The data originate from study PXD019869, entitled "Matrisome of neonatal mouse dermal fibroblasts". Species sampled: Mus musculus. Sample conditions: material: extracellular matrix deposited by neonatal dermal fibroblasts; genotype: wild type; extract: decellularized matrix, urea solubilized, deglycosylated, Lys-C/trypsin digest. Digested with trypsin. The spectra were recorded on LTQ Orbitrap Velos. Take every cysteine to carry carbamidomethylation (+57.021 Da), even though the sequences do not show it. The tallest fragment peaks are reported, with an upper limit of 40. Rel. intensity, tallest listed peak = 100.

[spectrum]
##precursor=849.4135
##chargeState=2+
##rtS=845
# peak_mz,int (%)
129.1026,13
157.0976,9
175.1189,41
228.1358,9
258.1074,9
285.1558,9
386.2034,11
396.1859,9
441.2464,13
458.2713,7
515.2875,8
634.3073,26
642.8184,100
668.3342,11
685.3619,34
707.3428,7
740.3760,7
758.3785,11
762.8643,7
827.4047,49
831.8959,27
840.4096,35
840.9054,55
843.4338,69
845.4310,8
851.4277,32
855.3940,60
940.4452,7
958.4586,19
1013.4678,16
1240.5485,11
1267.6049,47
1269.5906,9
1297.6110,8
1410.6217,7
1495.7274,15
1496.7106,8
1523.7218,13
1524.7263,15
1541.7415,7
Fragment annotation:
y1 +R	175.1189
y4 +P[Oxidation]GI	458.2713
y5 +G	515.2875
y7 +P[Oxidation]G	685.3619
y9 +GT	843.4338
y10 +D	958.4586
y13++ +P[Oxidation]GR	642.8184
y14++ +E	707.3428
y16 +AG	1541.7415
b2 +GV	157.0976
b3 +A	228.1358
b4 +G	285.1558
b8	740.3760
b9 +D	855.3940
b11 +GT	1013.4678
b14 +P[Oxidation]GG	1240.5485
b16 +P[Oxidation]G	1410.6217
b17 +I	1523.7218
y4-NH3	441.2464
y7-NH3	668.3342
y10-H2O	940.4452
y13-NH3	1267.6049
y13-NH3++	634.3073
y16-NH3	1524.7263
y16-NH3++	762.8643
b5-H2O	396.1859
a2	129.1026
a9	827.4047
prec-H2O++	840.4096
prec-NH3++	840.9054
internal AGE	258.1074
Top candidate: GVAGEP[Oxidation]GRDGTP[Oxidation]GGP[Oxidation]GIR (0.70)
Measured neutral mass: 1696.812 Da